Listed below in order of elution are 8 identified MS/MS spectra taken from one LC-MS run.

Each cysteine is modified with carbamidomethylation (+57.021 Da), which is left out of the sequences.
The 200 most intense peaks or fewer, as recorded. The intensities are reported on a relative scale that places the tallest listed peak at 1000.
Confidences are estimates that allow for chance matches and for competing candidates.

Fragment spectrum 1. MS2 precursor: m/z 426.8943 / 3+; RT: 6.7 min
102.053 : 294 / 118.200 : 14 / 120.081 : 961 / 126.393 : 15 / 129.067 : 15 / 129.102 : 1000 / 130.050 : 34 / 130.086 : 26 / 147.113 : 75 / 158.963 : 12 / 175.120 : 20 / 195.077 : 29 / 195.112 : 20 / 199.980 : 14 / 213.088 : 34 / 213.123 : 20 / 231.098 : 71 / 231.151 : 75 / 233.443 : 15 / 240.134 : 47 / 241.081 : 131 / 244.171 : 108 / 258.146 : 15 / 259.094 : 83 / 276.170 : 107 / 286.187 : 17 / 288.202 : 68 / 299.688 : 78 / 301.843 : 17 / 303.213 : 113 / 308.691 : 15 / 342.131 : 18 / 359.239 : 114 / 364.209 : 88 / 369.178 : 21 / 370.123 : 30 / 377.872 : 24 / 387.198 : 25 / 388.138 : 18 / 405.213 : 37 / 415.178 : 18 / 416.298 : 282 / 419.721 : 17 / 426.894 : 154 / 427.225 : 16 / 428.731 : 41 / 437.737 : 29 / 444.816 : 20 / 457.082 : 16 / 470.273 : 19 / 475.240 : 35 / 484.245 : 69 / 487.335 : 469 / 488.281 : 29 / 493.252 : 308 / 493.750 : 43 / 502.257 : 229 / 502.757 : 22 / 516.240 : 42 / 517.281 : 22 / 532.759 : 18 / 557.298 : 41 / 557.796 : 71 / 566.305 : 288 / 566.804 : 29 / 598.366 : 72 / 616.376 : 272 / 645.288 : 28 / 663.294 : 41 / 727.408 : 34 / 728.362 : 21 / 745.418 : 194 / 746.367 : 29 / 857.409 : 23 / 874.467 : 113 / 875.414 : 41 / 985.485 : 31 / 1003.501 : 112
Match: FKEEEEALRK
Assignment confidence: firm
Ion assignments: 147.11 (y(1)), 303.21 (y(2)), 416.30 (y(3)), 487.34 (y(4)), 244.17 (y(4)²⁺), 616.38 (y(5)), 308.69 (y(5)²⁺), 745.42 (y(6)), 874.47 (y(7)), 437.74 (y(7)²⁺), 1003.50 (y(8)), 502.26 (y(8)²⁺), 566.31 (y(9)²⁺), 377.87 (y(9)³⁺), 276.17 (b(2)), 405.21 (b(3)), 663.29 (b(5)), 129.10 (y(1)-H2O), 130.09 (y(1)-NH3), 286.19 (y(2)-NH3), 598.37 (y(5)-H2O), 299.69 (y(5)-H2O²⁺), 727.41 (y(6)-H2O), 364.21 (y(6)-H2O²⁺), 428.73 (y(7)-H2O²⁺), 985.49 (y(8)-H2O), 493.25 (y(8)-H2O²⁺), 557.30 (y(9)-H2O²⁺), 557.80 (y(9)-NH3²⁺), 387.20 (b(3)-H2O), 516.24 (b(4)-H2O), 645.29 (b(5)-H2O), 426.89 (precursor³⁺), 231.10 (internal EE-CO), 240.13 (internal KE-H2O), 241.08 (internal EE-H2O), 258.15 (internal KE), 259.09 (internal EE), 470.27 (internal EALR), 120.08 (imm(F)), 427.23 (precursor³⁺ isotope), 493.75 (y(8)-H2O²⁺ isotope), 502.76 (y(8)²⁺ isotope), 566.80 (y(9)²⁺ isotope)

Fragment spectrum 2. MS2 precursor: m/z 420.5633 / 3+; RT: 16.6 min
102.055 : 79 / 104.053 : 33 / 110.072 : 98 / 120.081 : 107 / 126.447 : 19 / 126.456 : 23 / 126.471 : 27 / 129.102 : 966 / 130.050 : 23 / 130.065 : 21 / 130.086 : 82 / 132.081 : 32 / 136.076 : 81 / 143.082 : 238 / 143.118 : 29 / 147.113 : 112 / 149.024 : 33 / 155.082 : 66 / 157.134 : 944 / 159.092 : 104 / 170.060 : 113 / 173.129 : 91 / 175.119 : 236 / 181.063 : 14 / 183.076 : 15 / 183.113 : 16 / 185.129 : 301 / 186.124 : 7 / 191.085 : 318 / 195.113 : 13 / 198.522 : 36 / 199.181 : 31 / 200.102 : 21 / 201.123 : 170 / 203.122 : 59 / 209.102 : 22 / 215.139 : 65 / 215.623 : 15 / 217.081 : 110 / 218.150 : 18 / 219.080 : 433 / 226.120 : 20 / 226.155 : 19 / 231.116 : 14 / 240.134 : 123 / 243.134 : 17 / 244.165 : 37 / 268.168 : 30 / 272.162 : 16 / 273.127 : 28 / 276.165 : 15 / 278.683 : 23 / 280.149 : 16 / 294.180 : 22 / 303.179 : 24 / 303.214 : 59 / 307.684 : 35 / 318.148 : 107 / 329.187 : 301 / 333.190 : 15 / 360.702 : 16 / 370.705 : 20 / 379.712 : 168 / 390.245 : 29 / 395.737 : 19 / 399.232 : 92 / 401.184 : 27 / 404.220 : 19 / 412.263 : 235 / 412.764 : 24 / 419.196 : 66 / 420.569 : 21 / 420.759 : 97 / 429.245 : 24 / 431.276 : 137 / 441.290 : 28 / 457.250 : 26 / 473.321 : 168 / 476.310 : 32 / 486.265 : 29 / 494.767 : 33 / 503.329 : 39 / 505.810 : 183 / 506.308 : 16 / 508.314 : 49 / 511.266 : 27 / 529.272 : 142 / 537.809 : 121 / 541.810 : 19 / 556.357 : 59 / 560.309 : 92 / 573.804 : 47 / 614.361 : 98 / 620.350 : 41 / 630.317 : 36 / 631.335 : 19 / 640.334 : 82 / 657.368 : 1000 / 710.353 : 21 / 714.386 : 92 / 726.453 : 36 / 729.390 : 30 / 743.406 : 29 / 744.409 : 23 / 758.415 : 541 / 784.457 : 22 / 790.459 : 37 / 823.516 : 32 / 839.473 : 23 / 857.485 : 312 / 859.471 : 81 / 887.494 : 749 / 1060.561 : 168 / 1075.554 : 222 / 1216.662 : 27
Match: ALSMVTPEQRK
Assignment confidence: firm
Ion assignments: 147.11 (y(1)), 303.21 (y(2)), 431.28 (y(3)), 560.31 (y(4)), 657.37 (y(5)), 329.19 (y(5)²⁺), 758.42 (y(6)), 379.71 (y(6)²⁺), 857.49 (y(7)), 429.25 (y(7)²⁺), 494.77 (y(8)²⁺), 1075.55 (y(9)), 185.13 (b(2)), 272.16 (b(3)), 129.10 (y(1)-H2O), 130.09 (y(1)-NH3), 370.71 (y(6)-H2O²⁺), 839.47 (y(7)-H2O), 529.27 (y(9)-H2O²⁺), 157.13 (a(2)), 244.17 (a(3)), 173.13 (internal LS-CO), 183.11 (internal LS-H2O), 191.09 (internal SM-CO), 201.12 (internal LS), 203.12 (internal MV-CO), 219.08 (internal SM), 231.12 (internal MV), 318.15 (internal SMV), 419.20 (internal SMVT), 511.27 (internal PEQR), 102.06 (imm(E)), 104.05 (imm(M))

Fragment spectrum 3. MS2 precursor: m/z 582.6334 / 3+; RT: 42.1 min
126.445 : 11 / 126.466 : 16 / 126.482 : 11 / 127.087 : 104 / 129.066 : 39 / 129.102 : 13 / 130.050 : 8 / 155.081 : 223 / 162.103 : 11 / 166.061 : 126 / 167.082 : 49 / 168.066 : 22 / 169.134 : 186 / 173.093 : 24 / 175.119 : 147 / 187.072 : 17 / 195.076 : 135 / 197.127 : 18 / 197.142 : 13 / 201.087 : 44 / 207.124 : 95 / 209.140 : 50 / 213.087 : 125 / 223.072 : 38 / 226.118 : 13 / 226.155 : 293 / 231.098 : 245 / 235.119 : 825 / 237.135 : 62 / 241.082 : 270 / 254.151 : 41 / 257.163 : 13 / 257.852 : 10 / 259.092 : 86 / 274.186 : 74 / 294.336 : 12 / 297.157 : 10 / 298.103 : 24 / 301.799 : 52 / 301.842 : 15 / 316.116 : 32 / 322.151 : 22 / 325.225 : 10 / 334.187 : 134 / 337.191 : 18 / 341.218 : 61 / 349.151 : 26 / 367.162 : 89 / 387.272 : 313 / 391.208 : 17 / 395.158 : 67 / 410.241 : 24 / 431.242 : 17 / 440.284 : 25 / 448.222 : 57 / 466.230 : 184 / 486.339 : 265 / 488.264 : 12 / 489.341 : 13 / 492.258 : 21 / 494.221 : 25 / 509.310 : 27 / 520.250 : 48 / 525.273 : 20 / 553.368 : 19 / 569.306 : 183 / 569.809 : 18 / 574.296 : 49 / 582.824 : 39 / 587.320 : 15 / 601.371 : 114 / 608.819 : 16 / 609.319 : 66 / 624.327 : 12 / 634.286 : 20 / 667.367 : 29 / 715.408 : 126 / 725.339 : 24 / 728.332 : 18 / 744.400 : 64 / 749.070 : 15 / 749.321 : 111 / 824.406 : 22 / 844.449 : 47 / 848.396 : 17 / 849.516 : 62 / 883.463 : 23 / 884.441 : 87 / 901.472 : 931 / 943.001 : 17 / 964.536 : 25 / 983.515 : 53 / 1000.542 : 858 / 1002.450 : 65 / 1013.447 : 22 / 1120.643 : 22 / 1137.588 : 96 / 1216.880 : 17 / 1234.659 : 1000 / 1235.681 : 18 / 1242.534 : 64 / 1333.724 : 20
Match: EEGPVPHVGENDVLVR
Assignment confidence: firm
Ion assignments: 175.12 (y(1)), 274.19 (y(2)), 387.27 (y(3)), 486.34 (y(4)), 601.37 (y(5)), 715.41 (y(6)), 844.45 (y(7)), 901.47 (y(8)), 1000.54 (y(9)), 1137.59 (y(10)), 569.31 (y(10)²⁺), 1234.66 (y(11)), 1333.72 (y(12)), 667.37 (y(12)²⁺), 744.40 (y(14)²⁺), 259.09 (b(2)), 316.12 (b(3)), 257.16 (y(2)-NH3), 883.46 (y(8)-H2O), 983.52 (y(9)-NH3), 492.26 (y(9)-NH3²⁺), 608.82 (y(11)-H2O²⁺), 609.32 (y(11)-NH3²⁺), 241.08 (b(2)-H2O), 298.10 (b(3)-H2O), 395.16 (b(4)-H2O), 494.22 (b(5)-H2O), 728.33 (b(7)-H2O), 884.44 (b(9)-H2O), 1242.53 (b(12)-H2O), 231.10 (a(2)), 127.09 (internal GP-CO), 155.08 (internal GP), 169.13 (internal PV-CO), 187.07 (internal EG), 197.13 (internal PV), 207.12 (internal PH-CO), 209.14 (internal HV-CO), 235.12 (internal PH), 237.14 (internal HV), 254.15 (internal GPV), 334.19 (internal VPH), 391.21 (internal PHVG), 431.24 (internal PVPH), 520.25 (internal PHVGE), 569.81 (y(10)²⁺ isotope)

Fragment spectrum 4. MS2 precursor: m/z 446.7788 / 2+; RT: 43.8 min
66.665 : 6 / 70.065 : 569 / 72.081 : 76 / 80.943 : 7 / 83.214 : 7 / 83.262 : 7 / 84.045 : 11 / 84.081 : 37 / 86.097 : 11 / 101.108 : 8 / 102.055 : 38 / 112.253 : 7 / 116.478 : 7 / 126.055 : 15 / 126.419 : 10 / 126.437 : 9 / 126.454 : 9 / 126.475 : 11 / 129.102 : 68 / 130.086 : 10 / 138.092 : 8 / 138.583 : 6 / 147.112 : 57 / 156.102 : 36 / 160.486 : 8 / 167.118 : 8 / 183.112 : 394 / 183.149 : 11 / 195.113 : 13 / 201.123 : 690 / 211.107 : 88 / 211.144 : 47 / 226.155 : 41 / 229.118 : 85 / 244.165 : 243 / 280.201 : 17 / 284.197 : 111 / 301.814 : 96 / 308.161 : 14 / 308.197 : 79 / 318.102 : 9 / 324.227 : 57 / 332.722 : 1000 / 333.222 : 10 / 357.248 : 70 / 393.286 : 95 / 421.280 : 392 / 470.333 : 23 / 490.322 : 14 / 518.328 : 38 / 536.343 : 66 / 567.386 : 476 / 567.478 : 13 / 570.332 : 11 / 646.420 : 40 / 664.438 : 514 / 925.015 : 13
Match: EVPPLLPK
Assignment confidence: firm
Ion assignments: 147.11 (y(1)), 244.17 (y(2)), 357.25 (y(3)), 470.33 (y(4)), 567.39 (y(5)), 284.20 (y(5)²⁺), 664.44 (y(6)), 332.72 (y(6)²⁺), 229.12 (b(2)), 129.10 (y(1)-H2O), 130.09 (y(1)-NH3), 226.16 (y(2)-H2O), 211.11 (b(2)-H2O), 308.16 (b(3)-H2O), 102.06 (a(1)), 201.12 (a(2)), 167.12 (internal PP-CO), 183.15 (internal PL-CO), 195.11 (internal PP), 211.14 (internal PL), 308.20 (internal PPL), 324.23 (internal PLL), 421.28 (internal PPLL), 70.07 (imm(P)), 72.08 (imm(V)), 84.05 (imm(E-H2O)), 84.08 (imm(K-NH3)), 86.10 (imm(L/I)), 101.11 (imm(K)), 333.22 (y(6)²⁺ isotope)

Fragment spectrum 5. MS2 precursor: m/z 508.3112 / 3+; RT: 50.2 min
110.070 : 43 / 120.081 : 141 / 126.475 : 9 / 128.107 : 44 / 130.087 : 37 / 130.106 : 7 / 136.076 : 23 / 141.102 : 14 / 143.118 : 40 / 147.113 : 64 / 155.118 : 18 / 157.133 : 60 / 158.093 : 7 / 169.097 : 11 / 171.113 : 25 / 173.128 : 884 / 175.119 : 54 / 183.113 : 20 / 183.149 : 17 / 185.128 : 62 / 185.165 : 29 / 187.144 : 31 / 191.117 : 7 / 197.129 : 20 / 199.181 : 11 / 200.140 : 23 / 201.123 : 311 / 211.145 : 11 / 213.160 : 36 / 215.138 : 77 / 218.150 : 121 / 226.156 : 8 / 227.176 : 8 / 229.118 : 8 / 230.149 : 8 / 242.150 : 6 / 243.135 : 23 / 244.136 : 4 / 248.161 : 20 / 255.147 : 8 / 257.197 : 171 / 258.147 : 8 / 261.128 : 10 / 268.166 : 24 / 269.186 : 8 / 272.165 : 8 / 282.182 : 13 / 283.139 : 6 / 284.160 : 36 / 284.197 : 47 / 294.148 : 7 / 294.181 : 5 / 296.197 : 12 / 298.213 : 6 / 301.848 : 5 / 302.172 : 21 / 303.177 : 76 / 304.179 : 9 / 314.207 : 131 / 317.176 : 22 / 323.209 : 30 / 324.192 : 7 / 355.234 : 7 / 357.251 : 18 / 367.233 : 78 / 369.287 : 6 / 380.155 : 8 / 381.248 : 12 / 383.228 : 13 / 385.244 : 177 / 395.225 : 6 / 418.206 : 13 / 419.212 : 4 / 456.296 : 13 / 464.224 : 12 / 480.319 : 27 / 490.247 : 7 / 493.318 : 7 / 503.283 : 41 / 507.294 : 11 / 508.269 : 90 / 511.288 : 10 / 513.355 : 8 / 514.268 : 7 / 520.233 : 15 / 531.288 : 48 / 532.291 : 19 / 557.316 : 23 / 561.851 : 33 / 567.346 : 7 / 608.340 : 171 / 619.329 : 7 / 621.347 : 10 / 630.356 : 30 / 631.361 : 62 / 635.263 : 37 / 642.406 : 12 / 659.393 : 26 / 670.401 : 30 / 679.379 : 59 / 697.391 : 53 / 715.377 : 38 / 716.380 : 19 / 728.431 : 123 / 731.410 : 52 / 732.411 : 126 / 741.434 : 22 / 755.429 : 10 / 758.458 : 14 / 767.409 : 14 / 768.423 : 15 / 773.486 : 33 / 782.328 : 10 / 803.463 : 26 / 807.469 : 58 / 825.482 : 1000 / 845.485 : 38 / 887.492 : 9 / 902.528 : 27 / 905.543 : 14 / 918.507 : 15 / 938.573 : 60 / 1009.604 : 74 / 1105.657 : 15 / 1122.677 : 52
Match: TVTVLAIPPKGLDAK
Assignment confidence: firm
Ion assignments: 147.11 (y(1)), 218.15 (y(2)), 503.28 (y(5)), 728.43 (y(7)), 825.48 (y(8)), 938.57 (y(9)), 1009.60 (y(10)), 561.85 (y(11)²⁺), 201.12 (b(2)), 302.17 (b(3)), 130.09 (y(1)-NH3), 200.14 (y(2)-H2O), 807.47 (y(8)-H2O), 1105.66 (y(11)-NH3), 183.11 (b(2)-H2O), 284.16 (b(3)-H2O), 383.23 (b(4)-H2O), 567.35 (b(6)-H2O), 173.13 (a(2)), 157.13 (internal LA-CO), 183.15 (internal IP-CO), 185.13 (internal LA), 185.17 (internal VL-CO), 211.15 (internal IP), 213.16 (internal VL), 226.16 (internal PK), 229.12 (internal LD), 282.18 (internal AIP), 296.20 (internal TVL-H2O), 298.21 (internal LAI), 314.21 (internal TVL), 323.21 (internal PPK), 511.29 (internal PKGLD), 608.34 (internal PPKGLD)
Apparently also in the isolation window: GLITVLDQR (2+, m/z 507.80): 171.11 (b(2)), 175.12 (y(1)), 284.20 (b(3)), 303.18 (y(2)), 385.24 (b(4)), 418.21 (y(3)), 531.29 (y(4)), 630.36 (y(5)), 731.41 (y(6))

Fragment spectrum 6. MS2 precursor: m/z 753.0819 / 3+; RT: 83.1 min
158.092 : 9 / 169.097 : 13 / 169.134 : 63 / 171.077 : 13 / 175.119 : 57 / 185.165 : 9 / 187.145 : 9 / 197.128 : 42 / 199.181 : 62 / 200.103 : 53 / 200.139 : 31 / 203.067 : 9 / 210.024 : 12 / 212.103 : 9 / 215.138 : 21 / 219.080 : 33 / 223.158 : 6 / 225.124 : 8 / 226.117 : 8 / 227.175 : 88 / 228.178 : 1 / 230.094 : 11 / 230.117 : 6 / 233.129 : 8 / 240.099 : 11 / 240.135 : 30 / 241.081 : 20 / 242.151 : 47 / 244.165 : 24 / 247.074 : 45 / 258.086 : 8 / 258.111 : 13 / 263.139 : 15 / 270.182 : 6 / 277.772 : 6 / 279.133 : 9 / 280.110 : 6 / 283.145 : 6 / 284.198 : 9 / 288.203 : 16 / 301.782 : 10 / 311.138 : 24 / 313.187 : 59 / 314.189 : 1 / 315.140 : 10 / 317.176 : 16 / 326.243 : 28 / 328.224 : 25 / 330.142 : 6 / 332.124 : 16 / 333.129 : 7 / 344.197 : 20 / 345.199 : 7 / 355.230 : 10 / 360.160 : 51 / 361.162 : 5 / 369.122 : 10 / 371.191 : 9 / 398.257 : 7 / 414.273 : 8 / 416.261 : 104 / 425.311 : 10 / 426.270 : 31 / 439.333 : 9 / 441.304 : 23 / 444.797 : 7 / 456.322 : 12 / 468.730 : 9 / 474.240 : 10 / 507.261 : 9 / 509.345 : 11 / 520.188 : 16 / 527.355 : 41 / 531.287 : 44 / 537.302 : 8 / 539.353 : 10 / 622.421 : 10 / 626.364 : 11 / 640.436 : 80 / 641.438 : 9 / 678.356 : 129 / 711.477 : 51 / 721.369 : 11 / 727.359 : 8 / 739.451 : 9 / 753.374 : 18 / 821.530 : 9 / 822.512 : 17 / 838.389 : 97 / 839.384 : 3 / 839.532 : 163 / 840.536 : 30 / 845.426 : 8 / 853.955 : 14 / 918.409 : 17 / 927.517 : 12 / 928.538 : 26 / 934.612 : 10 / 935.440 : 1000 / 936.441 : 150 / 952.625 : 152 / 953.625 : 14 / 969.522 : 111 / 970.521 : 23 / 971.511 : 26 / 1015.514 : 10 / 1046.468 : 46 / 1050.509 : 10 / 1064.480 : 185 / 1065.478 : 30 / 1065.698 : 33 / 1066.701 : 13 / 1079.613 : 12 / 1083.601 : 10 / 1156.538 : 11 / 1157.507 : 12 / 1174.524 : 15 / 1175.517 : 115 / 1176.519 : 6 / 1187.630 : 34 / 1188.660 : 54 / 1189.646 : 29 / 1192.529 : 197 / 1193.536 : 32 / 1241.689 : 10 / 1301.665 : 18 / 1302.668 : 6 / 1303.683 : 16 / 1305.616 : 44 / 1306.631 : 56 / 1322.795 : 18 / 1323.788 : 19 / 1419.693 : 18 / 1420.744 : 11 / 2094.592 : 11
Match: AKTLLLAQILQEPCFDQLR
Assignment confidence: firm
Ion assignments: 175.12 (y(1)), 288.20 (y(2)), 416.26 (y(3)), 531.29 (y(4)), 678.36 (y(5)), 838.39 (y(6)), 935.44 (y(7)), 1064.48 (y(8)), 1192.53 (y(9)), 1305.62 (y(10)), 200.14 (b(2)), 414.27 (b(4)), 527.36 (b(5)), 640.44 (b(6)), 711.48 (b(7)), 839.53 (b(8)), 952.63 (b(9)), 1065.70 (b(10)), 1322.80 (b(12)), 158.09 (y(1)-NH3), 918.41 (y(7)-NH3), 1046.47 (y(8)-H2O), 1174.52 (y(9)-H2O), 1175.52 (y(9)-NH3), 509.35 (b(5)-H2O), 622.42 (b(6)-H2O), 821.53 (b(8)-H2O), 822.51 (b(8)-NH3), 934.61 (b(9)-H2O), 187.15 (internal TL-CO), 197.13 (internal TL-H2O), 199.18 (internal LL-CO), 200.10 (internal AQ), 215.14 (internal TL), 227.18 (internal LL), 242.15 (internal QI), 313.19 (internal LAQ), 328.22 (internal TLL), 371.19 (internal LQE), 426.27 (internal LLAQ), 441.30 (internal TLLL), 520.19 (internal PCFD), 228.18 (internal LL isotope), 314.19 (internal LAQ isotope), 641.44 (b(6) isotope), 840.54 (b(8) isotope), 936.44 (y(7) isotope), 953.63 (b(9) isotope), 1065.48 (y(8) isotope), 1066.70 (b(10) isotope), 1176.52 (y(9)-NH3 isotope), 1193.54 (y(9) isotope), 1323.79 (b(12) isotope)

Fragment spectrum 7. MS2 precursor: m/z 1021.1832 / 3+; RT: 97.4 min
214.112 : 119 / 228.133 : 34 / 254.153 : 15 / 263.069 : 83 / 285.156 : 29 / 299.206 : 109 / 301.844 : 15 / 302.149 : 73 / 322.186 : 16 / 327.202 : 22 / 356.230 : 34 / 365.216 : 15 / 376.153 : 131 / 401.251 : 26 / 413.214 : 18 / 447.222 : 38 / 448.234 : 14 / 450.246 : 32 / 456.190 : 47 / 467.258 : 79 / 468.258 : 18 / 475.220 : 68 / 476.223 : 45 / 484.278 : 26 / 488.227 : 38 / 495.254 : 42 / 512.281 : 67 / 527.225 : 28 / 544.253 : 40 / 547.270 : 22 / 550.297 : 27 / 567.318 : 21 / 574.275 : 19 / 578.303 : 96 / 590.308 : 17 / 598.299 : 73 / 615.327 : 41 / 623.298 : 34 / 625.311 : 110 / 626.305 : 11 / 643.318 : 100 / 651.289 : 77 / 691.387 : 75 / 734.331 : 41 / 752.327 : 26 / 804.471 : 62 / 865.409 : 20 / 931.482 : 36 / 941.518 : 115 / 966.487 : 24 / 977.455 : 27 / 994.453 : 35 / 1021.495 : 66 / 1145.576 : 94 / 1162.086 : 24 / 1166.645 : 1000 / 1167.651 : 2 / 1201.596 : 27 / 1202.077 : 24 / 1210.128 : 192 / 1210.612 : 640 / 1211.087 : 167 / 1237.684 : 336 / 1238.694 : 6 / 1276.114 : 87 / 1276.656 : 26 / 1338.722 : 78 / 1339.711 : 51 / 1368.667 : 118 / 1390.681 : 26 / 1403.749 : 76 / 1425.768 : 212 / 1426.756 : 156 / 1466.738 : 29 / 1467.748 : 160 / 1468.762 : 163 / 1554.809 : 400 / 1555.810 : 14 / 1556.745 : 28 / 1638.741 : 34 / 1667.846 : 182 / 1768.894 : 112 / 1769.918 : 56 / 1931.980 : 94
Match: VGGLGQMPGFWYTIESTAPQHLIQQFR
Assignment confidence: firm
Ion assignments: 322.19 (y(2)), 450.25 (y(3)), 578.30 (y(4)), 691.39 (y(5)), 804.47 (y(6)), 941.52 (y(7)), 1166.65 (y(9)), 1237.68 (y(10)), 1338.72 (y(11)), 1425.77 (y(12)), 1554.81 (y(13)), 1931.98 (y(16)), 966.49 (y(16)²⁺), 1210.13 (y(20)²⁺), 327.20 (b(4)), 512.28 (b(6)), 643.32 (b(7)), 1201.60 (y(20)-NH3²⁺), 495.25 (b(6)-NH3), 625.31 (b(7)-H2O), 626.31 (b(7)-NH3), 299.21 (a(4)), 615.33 (a(7)), 228.13 (internal GGL), 285.16 (internal GGLG), 302.15 (internal PGF), 488.23 (internal PGFW), 651.29 (internal PGFWY), 1167.65 (y(9) isotope), 1238.69 (y(10) isotope), 1555.81 (y(13) isotope)

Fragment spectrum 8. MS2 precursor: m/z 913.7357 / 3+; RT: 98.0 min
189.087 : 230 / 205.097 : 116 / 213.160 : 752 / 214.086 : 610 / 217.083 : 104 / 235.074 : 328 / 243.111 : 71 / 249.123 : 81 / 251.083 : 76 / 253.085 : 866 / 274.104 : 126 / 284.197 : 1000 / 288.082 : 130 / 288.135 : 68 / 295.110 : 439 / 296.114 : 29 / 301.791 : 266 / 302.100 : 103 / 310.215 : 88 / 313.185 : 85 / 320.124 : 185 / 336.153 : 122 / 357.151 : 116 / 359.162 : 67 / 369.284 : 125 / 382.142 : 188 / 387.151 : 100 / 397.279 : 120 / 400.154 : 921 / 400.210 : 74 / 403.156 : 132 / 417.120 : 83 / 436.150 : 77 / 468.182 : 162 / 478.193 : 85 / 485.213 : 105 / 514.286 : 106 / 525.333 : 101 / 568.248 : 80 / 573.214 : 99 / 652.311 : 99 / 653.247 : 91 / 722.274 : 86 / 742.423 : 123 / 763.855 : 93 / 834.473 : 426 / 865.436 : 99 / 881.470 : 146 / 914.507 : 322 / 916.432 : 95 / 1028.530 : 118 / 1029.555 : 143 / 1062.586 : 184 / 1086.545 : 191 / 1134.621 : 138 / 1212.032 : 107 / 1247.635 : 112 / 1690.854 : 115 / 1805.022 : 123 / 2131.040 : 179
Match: IVAIQNNQFGFTDGFDGEDGDVFM(ox)S
Assignment confidence: good
Ion assignments: 253.09 (y(2)), 400.15 (y(3)), 213.16 (b(2)), 284.20 (b(3)), 397.28 (b(4)), 525.33 (b(5)), 881.47 (b(8)), 1028.53 (b(9)), 189.09 (y(2)-CH4SO), 235.07 (y(2)-H2O), 336.15 (y(3)-CH4SO), 382.14 (y(3)-H2O), 653.25 (y(6)-H2O), 369.28 (a(4)), 274.10 (internal TDG), 288.08 (internal DGD), 302.10 (internal DGE), 313.19 (internal AIQ), 320.12 (internal DGF), 357.15 (internal QNN), 387.15 (internal DGDV), 485.21 (internal QNNQ)

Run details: The biological source of the sample is Sordaria macrospora. Recorded for this sample: strain: R19027 (wild type); genotype: wild type; genome: PRJNA391581; material: mycelium; time: 7 days; medium: BMM liquid medium; method: trypsin digestion, pH 8. The protease used was trypsin.